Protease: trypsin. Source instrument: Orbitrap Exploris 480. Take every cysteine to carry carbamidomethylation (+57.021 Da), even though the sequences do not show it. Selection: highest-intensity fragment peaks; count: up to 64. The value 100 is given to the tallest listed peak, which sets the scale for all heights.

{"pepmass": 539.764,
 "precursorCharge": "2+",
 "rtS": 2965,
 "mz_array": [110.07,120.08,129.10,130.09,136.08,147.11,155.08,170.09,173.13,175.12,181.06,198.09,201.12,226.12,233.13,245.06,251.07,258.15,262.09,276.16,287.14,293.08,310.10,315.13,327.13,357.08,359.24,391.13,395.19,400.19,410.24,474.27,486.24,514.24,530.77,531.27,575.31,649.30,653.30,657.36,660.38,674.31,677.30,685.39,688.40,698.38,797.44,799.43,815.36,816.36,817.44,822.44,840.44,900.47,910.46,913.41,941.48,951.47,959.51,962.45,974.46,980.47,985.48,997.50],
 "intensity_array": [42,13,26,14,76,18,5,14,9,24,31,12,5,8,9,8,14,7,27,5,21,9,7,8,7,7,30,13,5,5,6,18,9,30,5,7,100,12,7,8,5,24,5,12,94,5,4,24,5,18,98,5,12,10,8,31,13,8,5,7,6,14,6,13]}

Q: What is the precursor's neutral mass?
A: First m/z − 1.00728, then × 2: 1077.513 Da.

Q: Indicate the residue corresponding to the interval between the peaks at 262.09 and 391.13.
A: Spacing 129.04 -> glutamate (E), residue mass 129.04.

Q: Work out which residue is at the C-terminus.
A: R = arginine.

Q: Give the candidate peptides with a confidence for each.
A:
#1 NM[Oxidation]EITDALR 99%

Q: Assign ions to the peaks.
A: 175.12 y(1), 359.24 y(3), 474.27 y(4), 575.31 y(5), 688.40 y(6), 817.44 y(7), 262.09 b(2), 391.13 b(3), 799.43 y(7)-18, 198.09 b(2)-64, 245.06 b(2)-17, 327.13 b(3)-64

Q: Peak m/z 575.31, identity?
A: m/z 575.31 = y(5); the last 5 residues (TDALR), charge 1+.

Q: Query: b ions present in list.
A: b2 and b3.

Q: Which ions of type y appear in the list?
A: y1, y3, y4, y5, y6 and y7.

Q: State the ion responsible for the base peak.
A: m/z: 575.31 | Ion: y(5) | Description: the last 5 residues (TDALR), charge 1+